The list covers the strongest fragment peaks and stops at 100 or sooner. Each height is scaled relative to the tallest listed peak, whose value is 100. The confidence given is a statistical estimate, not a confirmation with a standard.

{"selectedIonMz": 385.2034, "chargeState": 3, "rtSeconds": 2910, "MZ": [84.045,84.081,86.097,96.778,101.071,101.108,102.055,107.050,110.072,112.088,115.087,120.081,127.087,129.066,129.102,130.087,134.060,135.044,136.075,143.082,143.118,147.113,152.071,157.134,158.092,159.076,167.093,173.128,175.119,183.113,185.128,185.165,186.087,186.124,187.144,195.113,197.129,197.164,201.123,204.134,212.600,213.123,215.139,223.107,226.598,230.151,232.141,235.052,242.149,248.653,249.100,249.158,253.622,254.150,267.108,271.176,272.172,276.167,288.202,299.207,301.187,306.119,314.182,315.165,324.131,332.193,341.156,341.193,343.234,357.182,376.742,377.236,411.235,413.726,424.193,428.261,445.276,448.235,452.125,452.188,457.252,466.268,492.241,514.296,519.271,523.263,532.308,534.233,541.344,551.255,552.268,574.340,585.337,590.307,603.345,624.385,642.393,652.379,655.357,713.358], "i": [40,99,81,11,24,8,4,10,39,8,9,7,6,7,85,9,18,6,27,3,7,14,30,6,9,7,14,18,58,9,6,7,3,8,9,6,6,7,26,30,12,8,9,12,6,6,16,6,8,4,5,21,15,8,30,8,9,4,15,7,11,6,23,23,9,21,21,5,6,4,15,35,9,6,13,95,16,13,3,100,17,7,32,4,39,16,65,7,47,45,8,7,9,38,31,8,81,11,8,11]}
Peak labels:
y1	147.113
y2	204.134
y3	332.193
y4	445.276
y5	532.308
y6	603.345
b2	267.108
b2^2+	134.060
b3	324.131
b4	452.188
b4^2+	226.598
b5	551.255
y1-18	129.102
y1-17	130.087
y2-18	186.124
y3-18	314.182
y3-17	315.165
y5-18	514.296
y6-18	585.337
b2-18	249.100
b3-18	306.119
b5-17	534.233
a4	424.193
a5	523.263
imm(E-18)	84.045
imm(K-17)	84.081
imm(L/I)	86.097
imm(Q)	101.071
imm(K)	101.108
imm(E)	102.055
imm(H)	110.072
Proposed sequence: HEGQVASLQGK
How sure: firm
Modifications: none
Formula: C48H80N16O17
Error: -0.3 ppm
Backbone bonds with an ion: 9 of 10
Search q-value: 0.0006
Order taken from the database: H1-E2
Likely also present: KTIPGVR [z=2] - y1 175.119, b2 230.151, b3 343.234, y4 428.261, y5 541.344, y6 642.393

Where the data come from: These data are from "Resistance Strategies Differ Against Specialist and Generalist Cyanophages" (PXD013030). Sample conditions: organism: Synechococcus; treatment: cyanophage infection. Enzymatic digestion was performed using trypsin. Spectra from Q Exactive, fragmentation method HCD.